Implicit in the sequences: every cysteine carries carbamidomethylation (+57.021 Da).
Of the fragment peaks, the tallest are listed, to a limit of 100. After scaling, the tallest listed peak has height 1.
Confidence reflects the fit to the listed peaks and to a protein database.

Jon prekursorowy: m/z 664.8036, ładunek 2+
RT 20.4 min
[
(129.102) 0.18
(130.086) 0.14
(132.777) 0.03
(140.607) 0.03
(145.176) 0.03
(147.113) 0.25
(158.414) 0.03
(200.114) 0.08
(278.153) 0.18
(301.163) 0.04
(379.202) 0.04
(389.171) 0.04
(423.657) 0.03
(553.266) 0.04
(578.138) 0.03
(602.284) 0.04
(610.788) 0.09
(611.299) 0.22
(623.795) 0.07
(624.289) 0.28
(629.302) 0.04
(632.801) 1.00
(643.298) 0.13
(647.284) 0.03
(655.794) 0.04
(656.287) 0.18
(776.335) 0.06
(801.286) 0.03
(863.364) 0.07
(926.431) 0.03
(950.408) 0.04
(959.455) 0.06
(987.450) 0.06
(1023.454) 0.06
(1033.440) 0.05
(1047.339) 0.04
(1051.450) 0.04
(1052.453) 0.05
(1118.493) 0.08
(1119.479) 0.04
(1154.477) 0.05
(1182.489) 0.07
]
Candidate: (carb)-RTPSSGM(ox)SSTMK
Certainty: 80%
Other possibilities: none
Ions assigned:
632.801,p-CH4SO 2+
147.113,y1
129.102,y1-H2O
278.153,y2
656.287,p-NH3 2+
130.086,y1-NH3
1118.493,b11-CH4SO
200.114,b1
863.364,b8
1182.489,b11
987.450,b10-CH4SO
776.335,b7
1023.454,a10
1052.453,b10 13C
1033.440,b10-H2O
301.163,b2
655.794,p-H2O 2+
629.302,b6
553.266,y5
1051.450,b10
379.202,y3
950.408,b9

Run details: For digestion, trypsin was used. These are HCD spectra acquired on Orbitrap Exploris 480.